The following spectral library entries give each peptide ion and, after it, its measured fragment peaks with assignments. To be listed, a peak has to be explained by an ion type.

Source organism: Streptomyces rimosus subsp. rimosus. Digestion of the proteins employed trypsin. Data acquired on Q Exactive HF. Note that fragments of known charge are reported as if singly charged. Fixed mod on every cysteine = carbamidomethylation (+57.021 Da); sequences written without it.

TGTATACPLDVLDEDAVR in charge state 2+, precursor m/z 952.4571
133.044: 4 (imm(C(cam)))
155.082: 2 (int TA-H2O)
159.077: 3 (b(2))
173.093: 4 (int TA)
175.120: 8 (y(1))
185.166: 4 (int VL-CO)
213.160: 4 (int VL)
242.115: 7 (b(3)-H2O)
260.125: 7 (b(3))
313.152: 10 (b(4)-H2O)
331.163: 4 (b(4))
345.226: 10 (y(3))
414.199: 8 (b(5)-H2O)
432.212: 6 (b(5))
460.254: 4 (y(4))
485.236: 11 (b(6)-H2O)
503.248: 3 (b(6))
589.297: 12 (y(5))
645.267: 6 (b(7)-H2O)
704.326: 7 (y(6))
817.410: 11 (y(7))
916.476: 16 (y(8))
1031.507: 15 (y(9))
1144.589: 3 (y(10))
1241.642: 100 (y(11))
1384.658: 5 (y(12)-NH3)
1401.672: 44 (y(12))
1472.710: 28 (y(13))
1573.758: 15 (y(14))
Certainty: 99%

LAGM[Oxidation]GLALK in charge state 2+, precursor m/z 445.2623
84.082: 7 (imm(K-NH3))
86.097: 100 (imm(L/I))
101.108: 2 (imm(K))
129.103: 15 (y(1)-H2O)
130.086: 5 (y(1)-NH3)
147.113: 14 (y(1))
157.134: 21 (a(2))
185.129: 11 (b(2))
242.150: 3 (b(3))
260.197: 2 (y(2))
331.236: 3 (y(3))
641.398: 8 (y(7)-CH4SO)
705.396: 7 (y(7))
712.435: 4 (y(8)-CH4SO)
776.427: 5 (y(8))
Certainty: 99%

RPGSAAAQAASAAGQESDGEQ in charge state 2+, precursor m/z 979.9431
147.077: 65 (y(1))
187.071: 11 (int GE)
254.163: 12 (b(2))
258.110: 23 (y(2)-H2O)
302.100: 8 (int DGE)
315.131: 14 (y(3)-H2O)
333.143: 7 (y(3))
389.132: 14 (int ESDG)
448.170: 8 (y(4))
469.257: 7 (b(5))
475.750: 15 (b(11)-H2O²⁺)
517.192: 6 (y(5)-H2O)
535.202: 17 (y(5))
540.294: 12 (b(6))
555.787: 8 (b(13)²⁺)
611.332: 17 (b(7))
664.239: 8 (y(6))
739.387: 33 (b(8))
774.297: 8 (y(7)-H2O)
782.434: 10 (a(9))
810.425: 39 (b(9))
849.323: 13 (y(8))
881.463: 84 (b(10))
968.489: 52 (b(11))
970.934: 11 (precursor-H2O²⁺)
1011.535: 25 (a(12))
1021.530: 8 (b(12)-H2O)
1039.534: 62 (b(12))
1082.571: 28 (a(13))
1110.567: 100 (b(13))
1167.594: 25 (b(14))
1295.656: 45 (b(15))
1396.692: 16 (a(16))
1424.697: 67 (b(16))
1626.755: 27 (b(18))
1683.783: 8 (b(19))
1812.825: 12 (b(20))
Certainty: 99%

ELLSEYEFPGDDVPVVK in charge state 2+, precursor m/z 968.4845
136.076: 12 (imm(Y))
147.113: 6 (y(1))
169.134: 5 (int VP-CO)
173.129: 4 (int LS-CO)
183.113: 7 (int LS-H2O)
197.129: 12 (int VP)
199.072: 6 (int SE-H2O)
201.124: 8 (int LS)
215.140: 27 (a(2))
217.083: 7 (int SE)
225.124: 6 (b(2)-H2O)
243.134: 38 (b(2))
246.182: 12 (y(2))
293.114: 11 (int EY)
296.197: 9 (int VPV)
312.155: 10 (int DVP)
330.166: 6 (int LSE)
338.208: 9 (b(3)-H2O)
356.221: 8 (b(3))
380.146: 6 (int SEY)
385.136: 10 (int PGDD)
425.239: 9 (b(4)-H2O)
442.304: 92 (y(4))
484.204: 14 (int PGDDV)
509.190: 8 (int SEYE)
541.374: 19 (y(5))
554.284: 8 (b(5)-H2O)
572.294: 6 (b(5))
656.403: 8 (y(6))
717.345: 5 (b(6)-H2O)
828.453: 6 (y(8))
925.501: 100 (y(9))
1072.571: 40 (y(10))
1183.605: 4 (y(11)-H2O)
1201.620: 24 (y(11))
1364.678: 25 (y(12))
1493.717: 9 (y(13))
1580.756: 19 (y(14))
Certainty: 99%